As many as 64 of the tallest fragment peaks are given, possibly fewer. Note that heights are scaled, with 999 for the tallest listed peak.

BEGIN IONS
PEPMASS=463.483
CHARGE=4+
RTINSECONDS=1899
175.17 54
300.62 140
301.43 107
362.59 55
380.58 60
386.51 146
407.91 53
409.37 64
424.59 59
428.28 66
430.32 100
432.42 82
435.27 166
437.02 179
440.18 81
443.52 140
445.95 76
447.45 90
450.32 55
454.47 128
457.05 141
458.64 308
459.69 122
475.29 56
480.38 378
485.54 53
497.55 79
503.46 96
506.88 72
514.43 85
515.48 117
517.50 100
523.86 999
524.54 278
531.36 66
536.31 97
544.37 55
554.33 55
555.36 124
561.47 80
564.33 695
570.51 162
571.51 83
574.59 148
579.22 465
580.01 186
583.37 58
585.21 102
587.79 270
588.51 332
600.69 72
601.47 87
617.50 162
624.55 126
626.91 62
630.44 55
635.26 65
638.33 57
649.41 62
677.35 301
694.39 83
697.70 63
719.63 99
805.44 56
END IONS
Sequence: RYDELQSSSGRDGKPR
Est. probability: 0.99
Intensity explained: 36%
Bonds covered: 7 of 15
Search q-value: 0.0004
Protein match: Protein furry homolog isoform X1 (FRY, A0ABM5FWT4)
Species: Pogona vitticeps
Interpreted peaks: y(1) = 175.17 | b(3) = 435.27 | y(8) 2+ = 437.02 | y(9) 2+ = 480.38 | y(10) 2+ = 523.86 | a(4) = 536.31 | y(5)-NH3 = 555.36 | b(4) = 564.33 | y(11) 2+ = 587.79 | b(5) = 677.35 | b(6) = 805.44

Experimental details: The biological material was derived from Pogona vitticeps. Protease: trypsin. Measurements were performed with Orbitrap Fusion Lumos as the instrument. Fragment tolerance: 0.5 m/z.